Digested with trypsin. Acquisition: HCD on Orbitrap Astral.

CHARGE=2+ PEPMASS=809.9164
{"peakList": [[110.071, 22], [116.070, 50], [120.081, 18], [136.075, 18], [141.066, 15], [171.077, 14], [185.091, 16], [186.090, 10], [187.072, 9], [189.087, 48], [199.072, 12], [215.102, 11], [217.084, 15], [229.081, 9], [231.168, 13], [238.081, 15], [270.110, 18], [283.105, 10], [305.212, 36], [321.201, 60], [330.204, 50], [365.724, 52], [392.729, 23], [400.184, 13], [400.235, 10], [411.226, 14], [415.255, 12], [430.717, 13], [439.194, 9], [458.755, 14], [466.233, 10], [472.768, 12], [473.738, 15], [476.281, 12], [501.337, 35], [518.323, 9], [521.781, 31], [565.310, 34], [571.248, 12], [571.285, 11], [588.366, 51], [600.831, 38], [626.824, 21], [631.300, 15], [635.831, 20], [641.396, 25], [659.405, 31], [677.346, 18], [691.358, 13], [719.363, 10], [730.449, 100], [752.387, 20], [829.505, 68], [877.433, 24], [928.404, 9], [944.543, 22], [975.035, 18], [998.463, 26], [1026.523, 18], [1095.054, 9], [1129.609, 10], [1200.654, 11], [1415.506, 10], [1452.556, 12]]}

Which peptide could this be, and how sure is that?
[+304.2071]-PVSAAVDANASESP
Reliability: 99%

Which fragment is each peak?
116.07 -> y1; 501.34 -> b2; 588.37 -> b3; 659.41 -> b4; 730.45 -> b5; 829.51 -> b6; 944.54 -> b7; 1129.61 -> b9; 1200.65 -> b10; 185.09 -> y2-H2O; 641.40 -> b4-H2O; 400.18 -> int(VDAN); 305.21 -> intact tag

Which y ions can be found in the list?
y1.

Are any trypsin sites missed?
None.

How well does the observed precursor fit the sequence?
Referenced to the computed m/z of 809.9158, the error is +0.7 ppm.